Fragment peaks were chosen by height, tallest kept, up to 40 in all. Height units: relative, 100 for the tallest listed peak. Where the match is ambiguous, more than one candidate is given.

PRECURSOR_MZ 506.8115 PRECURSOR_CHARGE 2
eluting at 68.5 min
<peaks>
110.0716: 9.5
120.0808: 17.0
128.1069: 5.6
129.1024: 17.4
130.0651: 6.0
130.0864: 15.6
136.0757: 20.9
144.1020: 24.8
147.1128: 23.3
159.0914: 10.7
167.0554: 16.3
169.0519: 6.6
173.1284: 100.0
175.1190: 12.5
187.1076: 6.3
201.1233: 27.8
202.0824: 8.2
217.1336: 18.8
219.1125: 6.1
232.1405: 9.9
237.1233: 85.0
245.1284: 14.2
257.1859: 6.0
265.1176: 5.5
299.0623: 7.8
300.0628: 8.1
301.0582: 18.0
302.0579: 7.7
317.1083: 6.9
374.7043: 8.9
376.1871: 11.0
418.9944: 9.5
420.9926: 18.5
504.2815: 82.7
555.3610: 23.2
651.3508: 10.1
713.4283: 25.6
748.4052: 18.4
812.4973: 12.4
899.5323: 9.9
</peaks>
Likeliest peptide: LSVGTPLLGR [0.99]
PTMs: none; Theoretical neutral mass: 1011.6077 Da; Precursor mass error: +0.8 ppm; Explained intensity: 29%; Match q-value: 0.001; Taxon: Phaffia rhodozyma; Measured neutral mass: 1011.608 Da
Assigned peaks:
y1 175.1190
y2 232.1405
y5 555.3610
y7 713.4283
y8 812.4973
y9 899.5323
b2 201.1233
a2 173.1284

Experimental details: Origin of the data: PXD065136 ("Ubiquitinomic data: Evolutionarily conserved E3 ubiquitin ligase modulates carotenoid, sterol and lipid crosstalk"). The sample under study is from Phaffia rhodozyma. Experimental condition: strain: CBS 6938; material: cells; time: 12 h culture; extract: K-ε-GG ubiquitin remnant peptide enrichment. Enzymatic digestion was performed using trypsin. Data were collected with HCD fragmentation on Q Exactive HF-X.